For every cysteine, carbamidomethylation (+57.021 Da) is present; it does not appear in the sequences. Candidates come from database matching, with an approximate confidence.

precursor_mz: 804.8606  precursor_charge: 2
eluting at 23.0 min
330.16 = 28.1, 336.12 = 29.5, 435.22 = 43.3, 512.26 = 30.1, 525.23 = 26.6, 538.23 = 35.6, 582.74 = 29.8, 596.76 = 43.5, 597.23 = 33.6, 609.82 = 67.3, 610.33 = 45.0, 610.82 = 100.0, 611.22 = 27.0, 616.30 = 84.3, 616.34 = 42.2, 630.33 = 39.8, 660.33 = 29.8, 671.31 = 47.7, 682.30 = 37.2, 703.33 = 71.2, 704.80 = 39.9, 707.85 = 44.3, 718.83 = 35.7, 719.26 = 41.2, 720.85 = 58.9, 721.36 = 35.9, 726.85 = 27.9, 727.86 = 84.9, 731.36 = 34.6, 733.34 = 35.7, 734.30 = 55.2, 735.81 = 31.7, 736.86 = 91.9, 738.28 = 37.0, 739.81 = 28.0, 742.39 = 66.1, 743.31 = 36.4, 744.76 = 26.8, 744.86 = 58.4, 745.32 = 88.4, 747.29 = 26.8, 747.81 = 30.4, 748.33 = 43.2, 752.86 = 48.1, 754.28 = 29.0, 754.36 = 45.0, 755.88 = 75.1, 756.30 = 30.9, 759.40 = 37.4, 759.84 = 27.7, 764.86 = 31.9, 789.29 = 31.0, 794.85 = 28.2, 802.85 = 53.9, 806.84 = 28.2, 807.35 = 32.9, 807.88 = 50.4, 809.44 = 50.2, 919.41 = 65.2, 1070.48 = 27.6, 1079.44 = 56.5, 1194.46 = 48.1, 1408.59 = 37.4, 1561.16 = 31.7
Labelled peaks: 616.30 is y6, 703.33 is y7, 919.41 is y9, 1079.44 is y10, 1194.46 is y11, 1408.59 is y13, 704.80 is y13++, 512.26 is b5-H2O
Top candidate: VTTLDCSESPSEAGR
Assignment confidence: good
Modified residues: only the fixed ones
Formula: C63H105N19O28S
Calculated mass: 1607.7097 Da
Backbone bonds with an ion: 6 of 14
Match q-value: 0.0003
Stretches of unproven order: V1-T2, T3-L4, S7-E8, P10-R15

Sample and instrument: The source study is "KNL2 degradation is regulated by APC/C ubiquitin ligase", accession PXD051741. Biological source: Arabidopsis thaliana. Sample conditions: extract: IgG bead affinity purification, in-gel tryptic digest. Protease for the digest: trypsin. The spectra were recorded on maXis.